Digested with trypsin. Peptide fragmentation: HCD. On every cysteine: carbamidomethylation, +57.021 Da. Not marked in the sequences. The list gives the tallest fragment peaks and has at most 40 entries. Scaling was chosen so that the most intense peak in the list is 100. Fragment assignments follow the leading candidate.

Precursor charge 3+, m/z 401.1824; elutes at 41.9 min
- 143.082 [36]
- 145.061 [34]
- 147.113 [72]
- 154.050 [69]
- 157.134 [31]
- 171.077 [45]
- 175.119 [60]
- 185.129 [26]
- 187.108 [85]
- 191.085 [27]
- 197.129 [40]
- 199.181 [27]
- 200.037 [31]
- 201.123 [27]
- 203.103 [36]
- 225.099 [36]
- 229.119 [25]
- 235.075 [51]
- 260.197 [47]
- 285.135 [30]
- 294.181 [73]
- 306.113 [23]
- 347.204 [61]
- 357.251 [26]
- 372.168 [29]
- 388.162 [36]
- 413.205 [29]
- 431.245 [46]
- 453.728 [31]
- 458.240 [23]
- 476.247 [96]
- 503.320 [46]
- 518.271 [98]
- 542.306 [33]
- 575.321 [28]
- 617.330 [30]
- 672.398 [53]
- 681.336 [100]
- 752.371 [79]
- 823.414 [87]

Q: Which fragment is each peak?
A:
mz,ion
145.061,b2
147.113,y1
294.181,y2
306.113,SM[+15.9949]A internal
372.168,SHF internal
388.162,YSH internal
431.245,y3
518.271,y4
681.336,y5
752.371,y6
823.414,y7

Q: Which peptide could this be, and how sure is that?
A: GSSM[+15.9949]AAYSHFK (confidence 0.99)

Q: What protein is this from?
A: Cytochrome c domain-containing protein (B9G79_16900, A0A1Z3NCF9, Bdellovibrio bacteriovorus), residues 134 to 144.

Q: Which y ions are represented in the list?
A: y1, y2, y3, y4, y5, y6 and y7.

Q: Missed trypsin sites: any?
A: There are none.

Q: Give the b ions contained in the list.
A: b2.